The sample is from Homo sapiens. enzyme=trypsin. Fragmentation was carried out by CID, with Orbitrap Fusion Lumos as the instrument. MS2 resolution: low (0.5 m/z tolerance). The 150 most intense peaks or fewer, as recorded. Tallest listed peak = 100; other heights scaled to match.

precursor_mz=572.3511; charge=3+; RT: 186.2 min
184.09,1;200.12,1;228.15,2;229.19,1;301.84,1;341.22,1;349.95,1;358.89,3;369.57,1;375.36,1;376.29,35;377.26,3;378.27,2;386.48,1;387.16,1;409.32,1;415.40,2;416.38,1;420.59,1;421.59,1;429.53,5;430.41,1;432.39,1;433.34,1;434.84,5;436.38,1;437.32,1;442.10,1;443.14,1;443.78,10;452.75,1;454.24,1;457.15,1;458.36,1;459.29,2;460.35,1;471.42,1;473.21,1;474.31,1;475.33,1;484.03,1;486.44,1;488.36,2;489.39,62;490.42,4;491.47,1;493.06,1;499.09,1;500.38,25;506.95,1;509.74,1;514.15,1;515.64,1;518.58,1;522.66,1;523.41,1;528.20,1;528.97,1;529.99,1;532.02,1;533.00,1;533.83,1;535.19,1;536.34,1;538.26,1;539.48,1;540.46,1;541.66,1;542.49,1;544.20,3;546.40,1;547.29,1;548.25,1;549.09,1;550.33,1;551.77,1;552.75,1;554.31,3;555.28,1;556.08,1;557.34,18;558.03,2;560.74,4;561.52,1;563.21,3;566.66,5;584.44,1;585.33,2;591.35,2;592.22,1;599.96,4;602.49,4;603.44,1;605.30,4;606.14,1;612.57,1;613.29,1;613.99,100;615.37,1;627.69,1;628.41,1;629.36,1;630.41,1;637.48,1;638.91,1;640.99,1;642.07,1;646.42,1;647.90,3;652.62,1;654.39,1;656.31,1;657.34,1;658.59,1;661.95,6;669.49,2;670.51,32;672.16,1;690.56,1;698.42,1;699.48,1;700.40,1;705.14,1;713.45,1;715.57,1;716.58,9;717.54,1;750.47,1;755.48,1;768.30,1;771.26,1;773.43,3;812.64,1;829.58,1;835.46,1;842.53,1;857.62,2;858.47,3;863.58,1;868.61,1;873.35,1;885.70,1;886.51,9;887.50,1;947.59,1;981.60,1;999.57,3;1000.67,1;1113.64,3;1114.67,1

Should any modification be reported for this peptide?
Modified: yes (a TMT 6/10/11-plex tag on the N-terminus and a TMT 6/10/11-plex tag on K11).

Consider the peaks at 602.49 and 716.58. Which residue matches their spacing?
Gap: 114.09 | Match: asparagine (N) | Residue mass: 114.04

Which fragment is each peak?
y4^2 358.89 | y1 376.29 | y1 iso1 377.26 | b6-H2O^2 434.84 | b6^2 443.78 | y2 489.39 | y2 iso1 490.42 | b7^2 500.38 | b3 or b8^2 557.34 | y3 602.49 | y3 iso1 603.44 | b9^2 613.99 | b10^2 670.51 | y4 716.58 | y4 iso1 717.54 | b5 773.43 | b6 886.51 | b6 iso1 887.50 | b7 999.57 | b7 iso1 1000.67 | b8 1113.64 | b8 iso1 1114.67

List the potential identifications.
(tmt)-ETPDTLLNILK(tmt)
Match confidence: high, 99%
Other candidates: none close

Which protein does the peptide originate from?
Serine/threonine-protein kinase Nek3 (NEK3, P51956), residues 410 to 420.

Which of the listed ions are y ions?
y1, y2, y3 and y4.

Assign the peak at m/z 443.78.
m/z 443.78 represents b6^2, namely the first 6 residues (ETPDTL), charge 2+.

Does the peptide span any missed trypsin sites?
None were missed.